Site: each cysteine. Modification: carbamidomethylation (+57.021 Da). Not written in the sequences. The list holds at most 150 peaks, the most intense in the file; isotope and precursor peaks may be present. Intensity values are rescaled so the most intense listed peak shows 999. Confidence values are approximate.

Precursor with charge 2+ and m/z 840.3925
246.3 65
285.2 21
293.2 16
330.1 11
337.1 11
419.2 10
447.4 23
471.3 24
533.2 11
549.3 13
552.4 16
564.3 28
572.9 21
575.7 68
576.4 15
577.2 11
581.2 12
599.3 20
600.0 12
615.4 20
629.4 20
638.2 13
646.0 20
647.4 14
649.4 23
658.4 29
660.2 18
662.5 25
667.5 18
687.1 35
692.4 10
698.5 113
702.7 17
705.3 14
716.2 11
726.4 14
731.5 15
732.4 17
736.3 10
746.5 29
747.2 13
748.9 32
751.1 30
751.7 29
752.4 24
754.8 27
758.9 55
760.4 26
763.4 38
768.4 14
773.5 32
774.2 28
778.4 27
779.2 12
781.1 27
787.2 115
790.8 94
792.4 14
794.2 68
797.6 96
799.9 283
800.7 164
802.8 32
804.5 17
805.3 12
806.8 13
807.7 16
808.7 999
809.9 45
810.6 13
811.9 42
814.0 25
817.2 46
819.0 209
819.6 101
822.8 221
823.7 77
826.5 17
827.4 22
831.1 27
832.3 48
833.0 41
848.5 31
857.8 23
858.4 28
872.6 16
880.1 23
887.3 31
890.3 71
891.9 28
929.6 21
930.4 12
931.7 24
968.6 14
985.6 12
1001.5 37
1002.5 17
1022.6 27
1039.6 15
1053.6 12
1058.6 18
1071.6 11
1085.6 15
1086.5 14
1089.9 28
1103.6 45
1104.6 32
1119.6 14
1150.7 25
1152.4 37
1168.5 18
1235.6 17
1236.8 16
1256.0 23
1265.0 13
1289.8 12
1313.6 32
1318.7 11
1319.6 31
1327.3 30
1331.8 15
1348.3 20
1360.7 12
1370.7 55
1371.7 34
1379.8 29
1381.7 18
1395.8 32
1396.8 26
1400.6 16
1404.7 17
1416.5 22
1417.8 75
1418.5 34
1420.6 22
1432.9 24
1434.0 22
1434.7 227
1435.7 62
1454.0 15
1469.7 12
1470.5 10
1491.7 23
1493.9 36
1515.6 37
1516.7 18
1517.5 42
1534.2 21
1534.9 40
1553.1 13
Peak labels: [(246.3, "y2"), (285.2, "b3"), (698.5, "y12²⁺"), (773.5, "b7-NH3"), (790.8, "y14²⁺"), (1001.5, "b9"), (1002.5, "b9 13C"), (1103.6, "y10"), (1104.6, "y10 13C"), (1319.6, "b12"), (1395.8, "y12"), (1396.8, "y12 13C"), (1434.7, "b13"), (1435.7, "b13 13C"), (1515.6, "b14-H2O")]
Best candidate: [+43.0058]-GAIYEGRPNGM[+15.9949]NDVK
ID confidence: medium
Observed mass: 1678.770 Da

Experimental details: Sample source (organism): Bacillus subtilis subsp. subtilis str. 168. Conditions of this sample: strain: 168 trp+; material: cells; extract: Lys-C digest; method: LTQ Orbitrap Elite, CID. Fragmentation was carried out by CID. Low-resolution MS/MS; allow 0.5 m/z on fragment masses.